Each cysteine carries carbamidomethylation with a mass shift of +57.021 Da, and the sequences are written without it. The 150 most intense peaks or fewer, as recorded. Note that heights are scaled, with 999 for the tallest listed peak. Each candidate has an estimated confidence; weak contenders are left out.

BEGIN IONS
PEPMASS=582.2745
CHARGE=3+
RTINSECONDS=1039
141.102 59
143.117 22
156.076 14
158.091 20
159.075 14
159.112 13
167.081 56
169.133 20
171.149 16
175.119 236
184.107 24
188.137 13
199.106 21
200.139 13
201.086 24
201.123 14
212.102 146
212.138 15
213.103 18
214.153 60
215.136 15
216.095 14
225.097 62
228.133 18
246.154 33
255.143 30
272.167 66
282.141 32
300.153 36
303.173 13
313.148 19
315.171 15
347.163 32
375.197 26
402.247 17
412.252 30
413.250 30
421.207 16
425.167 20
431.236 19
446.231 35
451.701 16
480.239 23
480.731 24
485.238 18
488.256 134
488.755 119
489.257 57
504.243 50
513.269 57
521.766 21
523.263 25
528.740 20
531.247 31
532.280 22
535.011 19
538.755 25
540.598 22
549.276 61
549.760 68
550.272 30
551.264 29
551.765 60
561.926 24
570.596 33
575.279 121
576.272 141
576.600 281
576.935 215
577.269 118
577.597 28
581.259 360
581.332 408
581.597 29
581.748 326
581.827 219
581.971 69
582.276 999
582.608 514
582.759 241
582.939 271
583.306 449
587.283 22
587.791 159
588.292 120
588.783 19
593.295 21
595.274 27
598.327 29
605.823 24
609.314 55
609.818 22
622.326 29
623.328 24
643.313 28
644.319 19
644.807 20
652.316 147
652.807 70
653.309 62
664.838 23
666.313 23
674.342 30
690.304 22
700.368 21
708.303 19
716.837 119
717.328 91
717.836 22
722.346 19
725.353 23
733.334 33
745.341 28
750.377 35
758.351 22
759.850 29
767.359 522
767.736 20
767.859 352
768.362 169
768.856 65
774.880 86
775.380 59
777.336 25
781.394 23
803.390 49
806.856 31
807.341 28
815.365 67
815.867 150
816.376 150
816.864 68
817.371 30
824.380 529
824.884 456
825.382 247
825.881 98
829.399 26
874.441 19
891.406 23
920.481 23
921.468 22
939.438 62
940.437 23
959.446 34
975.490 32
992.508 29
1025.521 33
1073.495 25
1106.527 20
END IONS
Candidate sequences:
* PNTEEIRQSDEVGDR | confident, 99%
Modifications: none; Formula: C69H113N23O30; Calculated monoisotopic mass: 1743.8024 Da; Precursor error: -0.4 ppm; Intensity explained: 54%; Bonds covered: 12 of 14; Protein match: Alpha-taxilin (TXLNA, P40222); Species: Homo sapiens; Observed mass: 1743.802 Da
Explained peaks: y1-NH3 at 158.091 | y1 at 175.119 | a2 at 184.107 | b2 at 212.102 | int. NT at 216.095 | b3 at 313.148 | y3 at 347.163 | b4-NH3 at 425.167 | y4 at 446.231 | y9++ at 531.247 | y5 at 575.279 | precursor-H2O+++ at 576.272 | precursor-NH3+++ at 576.600 | precursor-NH3+++ M+1 at 576.935 | precursor-NH3+++ M+2 at 577.269 | precursor+++ at 582.276 | precursor+++ M+1 at 582.608 | precursor+++ M+2 at 582.939 | y10++ at 587.791 | y10++ M+1 at 588.292 | y11-H2O++ at 643.313 | y11++ at 652.316 | b6-H2O at 666.313 | y6 at 690.304 | y12++ at 716.837 | y13-H2O++ at 758.351 | y13++ at 767.359 | y13++ M+1 at 767.859 | y13++ M+2 at 768.362 | y7 at 777.336 | y14-H2O++ at 815.365 | y14-NH3++ at 815.867 | y14-NH3++ M+1 at 816.376 | y14++ at 824.380 | y14++ M+1 at 824.884 | y14++ M+2 at 825.382 | y14++ M+3 at 825.881

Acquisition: Sample from Homo sapiens. Protein amino groups acetylated, ubiquitin removed by USP2 catalytic core, freed lysine amines chemically tagged; ubiquitinated peptides isolated by COFRADIC fractionation; LC-MS/MS on Q Exactive. Which fragmentation method? HCD.